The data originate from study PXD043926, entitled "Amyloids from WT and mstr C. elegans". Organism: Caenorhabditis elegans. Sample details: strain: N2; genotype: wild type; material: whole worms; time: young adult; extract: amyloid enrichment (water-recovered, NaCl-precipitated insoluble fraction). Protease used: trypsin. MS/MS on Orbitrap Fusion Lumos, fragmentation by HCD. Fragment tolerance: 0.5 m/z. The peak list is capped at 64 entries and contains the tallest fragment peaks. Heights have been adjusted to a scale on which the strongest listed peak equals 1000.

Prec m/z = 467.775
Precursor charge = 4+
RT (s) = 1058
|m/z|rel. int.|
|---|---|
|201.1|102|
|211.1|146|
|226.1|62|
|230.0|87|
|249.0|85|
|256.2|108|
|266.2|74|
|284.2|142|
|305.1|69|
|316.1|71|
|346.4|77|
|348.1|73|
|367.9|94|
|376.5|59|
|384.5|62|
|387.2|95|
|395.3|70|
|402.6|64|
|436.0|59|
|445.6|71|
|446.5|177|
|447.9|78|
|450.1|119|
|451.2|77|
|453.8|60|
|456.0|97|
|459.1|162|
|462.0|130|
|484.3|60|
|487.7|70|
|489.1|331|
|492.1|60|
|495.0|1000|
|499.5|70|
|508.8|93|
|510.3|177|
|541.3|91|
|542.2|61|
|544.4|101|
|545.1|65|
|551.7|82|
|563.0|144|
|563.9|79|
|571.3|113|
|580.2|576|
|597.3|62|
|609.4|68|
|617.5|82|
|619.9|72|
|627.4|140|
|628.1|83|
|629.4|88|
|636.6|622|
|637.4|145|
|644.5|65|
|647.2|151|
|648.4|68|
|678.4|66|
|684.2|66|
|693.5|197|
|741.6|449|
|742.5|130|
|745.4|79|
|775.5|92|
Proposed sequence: TVDAPILAAIKKHPEHK (confident)
Mods: none | Elemental formula: C85H142N24O23 | Matched intensity: 48% | Backbone bonds with an ion: 12 of 16 | Protein's organism: Caenorhabditis elegans | Observed mass: 1867.071 Da | Residues whose order the peaks leave open: T1-V2, I10-K11, P14-E15, H16-K17
Fragment matches: 284.2 = y2; 510.3 = y4; 647.2 = y5; 775.5 = y6; 508.8 = y8++; 544.4 = y9++; 580.2 = y10++; 636.6 = y11++; 741.6 = y13++; 495.0 = y13+++; 201.1 = b2; 316.1 = b3; 387.2 = b4; 484.3 = b5; 597.3 = b6; 266.2 = y2-H2O; 629.4 = y5-H2O; 648.4 = y5 isotope